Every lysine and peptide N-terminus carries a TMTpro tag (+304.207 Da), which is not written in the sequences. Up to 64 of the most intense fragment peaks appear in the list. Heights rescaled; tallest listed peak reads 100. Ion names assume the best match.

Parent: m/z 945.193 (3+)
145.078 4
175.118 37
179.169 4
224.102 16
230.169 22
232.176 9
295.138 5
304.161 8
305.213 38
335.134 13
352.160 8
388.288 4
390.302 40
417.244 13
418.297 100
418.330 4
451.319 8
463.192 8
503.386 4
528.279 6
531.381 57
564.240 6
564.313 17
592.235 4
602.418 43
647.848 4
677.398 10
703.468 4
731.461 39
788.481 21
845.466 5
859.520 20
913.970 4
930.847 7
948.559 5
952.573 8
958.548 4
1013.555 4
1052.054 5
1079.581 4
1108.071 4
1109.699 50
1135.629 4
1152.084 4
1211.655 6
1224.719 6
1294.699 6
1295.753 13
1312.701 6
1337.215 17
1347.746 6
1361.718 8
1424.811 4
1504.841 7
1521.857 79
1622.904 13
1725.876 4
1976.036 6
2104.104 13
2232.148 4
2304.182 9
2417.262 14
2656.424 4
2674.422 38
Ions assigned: 175.118 (y1+); 304.161 (y2+); 305.213 (whole tag); 390.302 (a1+); 417.244 (y3+); 418.297 (b1+); 503.386 (a2+); 531.381 (b2+); 564.313 (y4+); 602.418 (b3+); 677.398 (y5+); 703.468 (a4+); 731.461 (b4+); 788.481 (b5+); 845.466 (internal-PEADK); 859.520 (b6+); 958.548 (internal-PEADKI); 1013.555 (b8+); 1052.054 (y17++); 1108.071 (y18-NH3++); 1109.699 (y6+); 1135.629 (b17++); 1152.084 (y19++); 1211.655 (b10+); 1224.719 (y7+); 1294.699 (b11-H2O+); 1295.753 (y8+); 1312.701 (b11+); 1424.811 (y9+); 1504.841 (y10-NH3+); 1521.857 (y10+); 1622.904 (y11+); 2232.148 (y18+)
Rank 1: IIAEGAN[Ammonia-loss]GPTTPEADKIFLER
Estimated confidence: more likely than not
Observed mass: 2832.557 Da

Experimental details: Organism of origin: Mus musculus. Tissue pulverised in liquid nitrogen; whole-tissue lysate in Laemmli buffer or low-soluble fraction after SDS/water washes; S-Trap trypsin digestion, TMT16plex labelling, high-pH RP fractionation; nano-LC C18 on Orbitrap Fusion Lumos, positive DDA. Sample details: strain: C57BL/6J; genotype: wild type; mixed in run: ages 6, 15, 24 and 30 months. Enzymatic digestion was performed using trypsin. Instrument: Orbitrap Fusion Lumos.